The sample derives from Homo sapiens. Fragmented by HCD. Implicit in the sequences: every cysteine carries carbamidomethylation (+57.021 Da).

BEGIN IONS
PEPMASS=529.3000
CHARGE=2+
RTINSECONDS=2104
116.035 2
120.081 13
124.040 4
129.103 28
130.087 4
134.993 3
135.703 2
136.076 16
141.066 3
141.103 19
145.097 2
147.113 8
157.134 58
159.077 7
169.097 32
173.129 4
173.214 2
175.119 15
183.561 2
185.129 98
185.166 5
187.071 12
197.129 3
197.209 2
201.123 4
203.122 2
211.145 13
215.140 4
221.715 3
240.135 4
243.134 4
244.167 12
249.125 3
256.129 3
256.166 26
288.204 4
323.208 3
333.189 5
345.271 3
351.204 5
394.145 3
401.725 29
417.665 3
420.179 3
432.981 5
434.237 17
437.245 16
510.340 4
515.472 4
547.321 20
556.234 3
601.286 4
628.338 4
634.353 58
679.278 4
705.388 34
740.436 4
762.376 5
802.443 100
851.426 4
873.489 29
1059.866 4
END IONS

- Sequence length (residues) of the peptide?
  Number of residues: 11.

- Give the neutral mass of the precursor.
  (m/z − 1.00728) × 2 = 1056.585 Da.

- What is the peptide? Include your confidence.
  ALAPASLTSAR
Reliability: 90%

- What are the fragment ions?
  141.066 -> internal-AS-H2O, 141.103 -> internal-AP-CO, 157.134 -> a2, 159.077 -> internal-AS, 169.097 -> internal-AP, 173.129 -> internal-SL-CO, 175.119 -> y1, 185.129 -> b2, 197.129 -> internal-LT-H2O, 201.123 -> internal-SL, 215.140 -> internal-LT, 240.135 -> internal-APA, 256.129 -> internal-PAS, 256.166 -> b3, 333.189 -> y3, 401.725 -> y8^2+, 434.237 -> y4, 437.245 -> y9^2+, 547.321 -> y5, 634.353 -> y6, 705.388 -> y7, 802.443 -> y8, 873.489 -> y9

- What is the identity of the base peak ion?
  The m/z 802.443 peak is y8, meaning the last 8 residues (PASLTSAR), charge 1+.

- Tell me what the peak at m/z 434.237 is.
  The m/z 434.237 peak is y4, meaning the last 4 residues (TSAR), charge 1+.

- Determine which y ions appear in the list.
  y1, y3, y4, y5, y6, y7, y8 and y9.